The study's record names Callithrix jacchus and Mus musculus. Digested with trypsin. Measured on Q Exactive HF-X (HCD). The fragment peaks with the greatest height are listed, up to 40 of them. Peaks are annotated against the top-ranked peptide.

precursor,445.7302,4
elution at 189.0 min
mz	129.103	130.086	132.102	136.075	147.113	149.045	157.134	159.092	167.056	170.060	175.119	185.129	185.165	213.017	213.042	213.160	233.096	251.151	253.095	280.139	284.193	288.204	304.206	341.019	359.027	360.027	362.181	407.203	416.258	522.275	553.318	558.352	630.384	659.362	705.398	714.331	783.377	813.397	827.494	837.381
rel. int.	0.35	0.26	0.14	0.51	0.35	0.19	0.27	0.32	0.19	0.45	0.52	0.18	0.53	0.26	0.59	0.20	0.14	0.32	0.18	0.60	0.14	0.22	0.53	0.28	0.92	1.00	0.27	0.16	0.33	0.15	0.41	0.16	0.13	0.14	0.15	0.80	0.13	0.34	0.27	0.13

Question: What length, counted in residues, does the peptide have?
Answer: It has 15 residues.

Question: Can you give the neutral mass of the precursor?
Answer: Computed: 1778.892 Da. Method: (m/z − 1.00728) × 4.

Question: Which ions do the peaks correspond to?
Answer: y1 at 175.119, b3 at 280.139, y2 at 288.204, y6²⁺ at 407.203, y3 at 416.258, b5-H2O at 522.275, y4 at 553.318, y5 at 714.331, b7 at 783.377, y6 at 813.397, b8-NH3 at 837.381

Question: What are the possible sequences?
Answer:
#1 AAHIFNEALVC(cm)HQIR [99%]

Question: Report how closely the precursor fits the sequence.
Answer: Calc. m/z 445.7294, error +1.7 ppm.

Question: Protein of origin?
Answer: Unconventional myosin-Ib (MYO1B, A0A2R8MBT4, Callithrix jacchus), residues 608 to 622.

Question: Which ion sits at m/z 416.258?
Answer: m/z 416.258, ion y3, the last 3 residues (QIR), charge 1+.